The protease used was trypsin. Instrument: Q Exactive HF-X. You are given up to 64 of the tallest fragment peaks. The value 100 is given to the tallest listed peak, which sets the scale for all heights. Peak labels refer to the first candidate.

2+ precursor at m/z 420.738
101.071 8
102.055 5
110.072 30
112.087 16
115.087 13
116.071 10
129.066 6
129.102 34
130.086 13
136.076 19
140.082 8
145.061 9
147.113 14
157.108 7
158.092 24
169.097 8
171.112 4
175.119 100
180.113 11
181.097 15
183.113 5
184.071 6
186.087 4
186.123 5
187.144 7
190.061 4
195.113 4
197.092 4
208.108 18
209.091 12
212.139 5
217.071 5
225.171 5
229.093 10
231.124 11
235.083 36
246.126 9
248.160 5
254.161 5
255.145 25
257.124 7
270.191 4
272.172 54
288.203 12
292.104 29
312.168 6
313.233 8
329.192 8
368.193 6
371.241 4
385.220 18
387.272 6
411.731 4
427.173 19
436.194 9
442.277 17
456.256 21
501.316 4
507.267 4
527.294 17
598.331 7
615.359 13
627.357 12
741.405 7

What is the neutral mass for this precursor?
839.461 Da = 2 × (m/z − 1.00728).

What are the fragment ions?
175.119 y1 | 272.172 y2 | 371.241 y3 | 442.277 y4 | 627.357 y6 | 741.405 y7 | 157.108 y1-18 | 158.092 y1-17 | 254.161 y2-18 | 255.145 y2-17 | 197.092 b2-17 | 186.123 a2 | 411.731 p-18^2 | 257.124 GQA internal | 101.071 Q immonium | 112.087 R-17 immonium

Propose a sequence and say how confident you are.
VNGQAVPR
Confidence: probable

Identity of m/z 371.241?
The signal at m/z 371.241 is annotated y3: the last 3 residues (VPR), charge 1+.